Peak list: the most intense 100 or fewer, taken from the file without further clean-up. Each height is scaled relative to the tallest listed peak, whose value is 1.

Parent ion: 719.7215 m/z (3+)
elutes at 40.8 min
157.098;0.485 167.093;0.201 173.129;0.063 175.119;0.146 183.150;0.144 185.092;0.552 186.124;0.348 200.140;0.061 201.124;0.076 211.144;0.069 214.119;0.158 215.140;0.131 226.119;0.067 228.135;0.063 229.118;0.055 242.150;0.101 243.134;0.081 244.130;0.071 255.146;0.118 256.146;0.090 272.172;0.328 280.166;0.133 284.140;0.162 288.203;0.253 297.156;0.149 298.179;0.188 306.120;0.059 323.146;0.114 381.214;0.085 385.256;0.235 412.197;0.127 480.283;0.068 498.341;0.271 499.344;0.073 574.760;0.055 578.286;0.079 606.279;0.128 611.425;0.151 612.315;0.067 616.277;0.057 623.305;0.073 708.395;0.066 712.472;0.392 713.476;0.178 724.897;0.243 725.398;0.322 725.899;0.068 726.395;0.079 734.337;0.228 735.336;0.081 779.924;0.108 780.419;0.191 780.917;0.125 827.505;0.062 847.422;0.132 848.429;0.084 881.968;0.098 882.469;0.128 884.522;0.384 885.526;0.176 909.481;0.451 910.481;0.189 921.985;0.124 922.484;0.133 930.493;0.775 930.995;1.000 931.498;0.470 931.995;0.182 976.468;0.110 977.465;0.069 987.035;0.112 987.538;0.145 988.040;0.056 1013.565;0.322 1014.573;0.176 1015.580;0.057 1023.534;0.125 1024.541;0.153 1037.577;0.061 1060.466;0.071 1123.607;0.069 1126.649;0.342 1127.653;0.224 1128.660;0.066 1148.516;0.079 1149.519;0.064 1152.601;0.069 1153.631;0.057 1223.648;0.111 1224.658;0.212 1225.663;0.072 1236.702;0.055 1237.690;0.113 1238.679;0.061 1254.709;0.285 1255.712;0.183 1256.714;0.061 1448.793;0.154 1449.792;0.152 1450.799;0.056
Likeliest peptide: SPLPWQH(+57.02)QLEGDTLIIPR (90%)
Mods: carbamidomethylation on H7
Elemental formula: C98H153N27O28
Calculated monoisotopic mass: 2156.1378 Da
Matched intensity: 74%
Bonds covered: 15 of 17
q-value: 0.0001
Measured neutral mass: 2156.143 Da
Residues whose order the peaks leave open: S1-P2, W5-Q6
Ions assigned:
a2: 157.098
y1: 175.119
int PL-CO: 183.150
b2: 185.092
int PL: 211.144
int TL: 215.140
int QL: 242.150
int LE: 243.134
y2-NH3: 255.146
int PW-CO: 256.146
y2: 272.172
b3-H2O: 280.166
int PW: 284.140
b3: 298.179
int QH(+57.02): 323.146
y3: 385.256
int PWQ: 412.197
y4: 498.341
y4 isotope: 499.344
int PWQH(+57.02): 606.279
y5: 611.425
y6: 712.472
y6 isotope: 713.476
y12^2: 724.897
y12^2 isotope: 725.398
y12^2 2nd isotope: 725.899
y12^2 3rd isotope: 726.395
int PWQH(+57.02)Q: 734.337
int PWQH(+57.02)Q isotope: 735.336
y13-H2O^2: 779.924
y13-NH3^2: 780.419
y13-NH3^2 isotope: 780.917
y7: 827.505
int PWQH(+57.02)QL: 847.422
int PWQH(+57.02)QL isotope: 848.429
y14^2: 881.968
y14^2 isotope: 882.469
y8: 884.522
y8 isotope: 885.526
y15-NH3^2: 921.985
y15-NH3^2 isotope: 922.484
y15^2: 930.493
y15^2 isotope: 930.995
y15^2 2nd isotope: 931.498
y15^2 3rd isotope: 931.995
y16^2: 987.035
y16^2 isotope: 987.538
y16^2 2nd isotope: 988.040
y9: 1013.565
y9 isotope: 1014.573
y9 2nd isotope: 1015.580
y10: 1126.649
y10 isotope: 1127.653
y10 2nd isotope: 1128.660
y11-H2O: 1236.702
y11-NH3: 1237.690
y11: 1254.709
y11 isotope: 1255.712
y11 2nd isotope: 1256.714
y12: 1448.793
y12 isotope: 1449.792
y12 2nd isotope: 1450.799

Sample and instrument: organism=Sus scrofa domesticus. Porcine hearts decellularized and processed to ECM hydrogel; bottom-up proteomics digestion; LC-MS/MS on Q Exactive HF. Experimental condition: material: decellularized heart extracellular matrix hydrogel. The proteins had been digested by trypsin. Run on Q Exactive HF, fragmented with HCD.